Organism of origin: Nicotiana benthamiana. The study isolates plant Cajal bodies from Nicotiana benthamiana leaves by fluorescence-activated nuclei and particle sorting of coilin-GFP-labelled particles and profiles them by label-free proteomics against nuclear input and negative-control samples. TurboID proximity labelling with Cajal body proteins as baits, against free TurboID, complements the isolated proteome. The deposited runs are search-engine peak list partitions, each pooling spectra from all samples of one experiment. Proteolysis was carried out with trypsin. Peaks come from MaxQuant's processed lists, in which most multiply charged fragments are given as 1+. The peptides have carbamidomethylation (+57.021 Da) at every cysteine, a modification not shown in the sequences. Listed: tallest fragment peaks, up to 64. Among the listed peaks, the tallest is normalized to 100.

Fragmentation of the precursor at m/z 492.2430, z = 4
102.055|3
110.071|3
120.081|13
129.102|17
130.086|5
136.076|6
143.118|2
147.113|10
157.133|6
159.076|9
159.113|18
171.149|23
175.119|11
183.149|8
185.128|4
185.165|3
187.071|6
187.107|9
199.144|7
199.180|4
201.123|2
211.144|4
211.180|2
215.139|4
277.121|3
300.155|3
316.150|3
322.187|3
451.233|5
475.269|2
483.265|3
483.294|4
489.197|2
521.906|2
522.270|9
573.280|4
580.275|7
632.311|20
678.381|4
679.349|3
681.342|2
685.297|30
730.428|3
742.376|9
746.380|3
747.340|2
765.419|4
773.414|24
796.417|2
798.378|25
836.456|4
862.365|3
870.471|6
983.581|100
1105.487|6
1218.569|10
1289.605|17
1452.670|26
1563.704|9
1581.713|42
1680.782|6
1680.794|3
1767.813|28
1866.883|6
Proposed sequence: VVSVEYALKDDDERGDR
Match probability: 0.99
Modified residues: none | Calculated monoisotopic mass: 1964.9439 Da | Mass error: -0.5 ppm | Cleavages seen: 13 of 16 | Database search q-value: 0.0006 | Observed mass: 1964.943 Da | Order taken from the database: E13-D16
Assignments:
* 1581.713 = y13
* 1767.813 = y15
* 1452.670 = y12
* 171.149 = a2
* 632.311 = y5
* 1289.605 = y11
* 175.119 = y1
* 1218.569 = y10
* 1563.704 = y13-H2O
* 199.144 = b2
* 1680.782 = y14
* 1105.487 = y9
* 1866.883 = y16
* 136.076 = imm. Y
* 316.150 = internal-SVE
* 102.055 = imm. E
* 862.365 = y7
* 747.340 = y6
* 489.197 = y8²⁺